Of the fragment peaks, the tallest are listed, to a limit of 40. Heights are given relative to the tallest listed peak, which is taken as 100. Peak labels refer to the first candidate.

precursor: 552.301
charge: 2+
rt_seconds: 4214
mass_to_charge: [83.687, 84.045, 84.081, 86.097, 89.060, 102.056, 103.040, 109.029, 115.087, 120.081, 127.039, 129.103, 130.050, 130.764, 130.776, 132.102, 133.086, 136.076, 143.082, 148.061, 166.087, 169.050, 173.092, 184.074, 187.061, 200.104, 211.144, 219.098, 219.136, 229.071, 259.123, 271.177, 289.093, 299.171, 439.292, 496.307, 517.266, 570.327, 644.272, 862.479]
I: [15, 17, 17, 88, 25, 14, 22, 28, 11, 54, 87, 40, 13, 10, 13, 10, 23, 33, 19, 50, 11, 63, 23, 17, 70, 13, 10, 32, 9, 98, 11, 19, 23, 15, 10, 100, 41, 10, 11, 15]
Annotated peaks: 148.061 = y1 +E; 219.098 = y2 +A; 143.082 = b2 +AA; 200.104 = b3 +G; 299.171 = b4 +V; 570.327 = b7 +ASL; 130.050 = y1-H2O; 115.087 = a2; 271.177 = a4; 84.045 = imm E-H2O; 86.097 = imm L/I; 102.056 = imm E
Proposed sequence: AAGVASLLTTAE
ID confidence: 0.99
PTMs: none; Calculated monoisotopic mass: 1102.5870 Da; Share of listed intensity explained: 25%; Protein match: 60 kDa heat shock protein, mitochondrial (HSPD1, P10809); Position in protein: 532-543; Protein's organism: Homo sapiens; Order not shown by the fragments: A5-L7, L8-T10

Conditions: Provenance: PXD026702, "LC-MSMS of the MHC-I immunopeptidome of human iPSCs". Species: Homo sapiens. Data were acquired on peptides that had not been treated with a protease. Note that the instrument was Q Exactive HF.